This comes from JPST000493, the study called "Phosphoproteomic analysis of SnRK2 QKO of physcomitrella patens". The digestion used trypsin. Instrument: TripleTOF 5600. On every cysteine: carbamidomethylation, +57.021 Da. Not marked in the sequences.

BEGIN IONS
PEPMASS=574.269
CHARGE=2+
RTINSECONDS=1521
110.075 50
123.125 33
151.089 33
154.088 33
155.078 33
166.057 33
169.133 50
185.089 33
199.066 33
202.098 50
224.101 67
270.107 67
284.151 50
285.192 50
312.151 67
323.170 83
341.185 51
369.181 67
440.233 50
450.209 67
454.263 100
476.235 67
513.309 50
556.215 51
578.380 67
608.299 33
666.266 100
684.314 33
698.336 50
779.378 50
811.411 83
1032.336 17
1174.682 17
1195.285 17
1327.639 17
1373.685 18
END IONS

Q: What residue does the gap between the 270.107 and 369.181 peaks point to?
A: Observed 99.074, residue mass 99.068, matched to valine (V).

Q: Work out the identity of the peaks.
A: 450.21 [y4], 666.27 [y6 +TD], 270.11 [b3 +DGP], 369.18 [b4 +V], 698.34 [b7 +ITD], 811.41 [b8 +L]

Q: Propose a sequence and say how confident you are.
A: DGPVITDLGNM(+15.99) (99%)

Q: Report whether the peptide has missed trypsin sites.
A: No, none.

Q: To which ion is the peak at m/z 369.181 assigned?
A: The peak at m/z 369.181 comes from b4, that is, the first 4 residues (DGPV), charge 1+.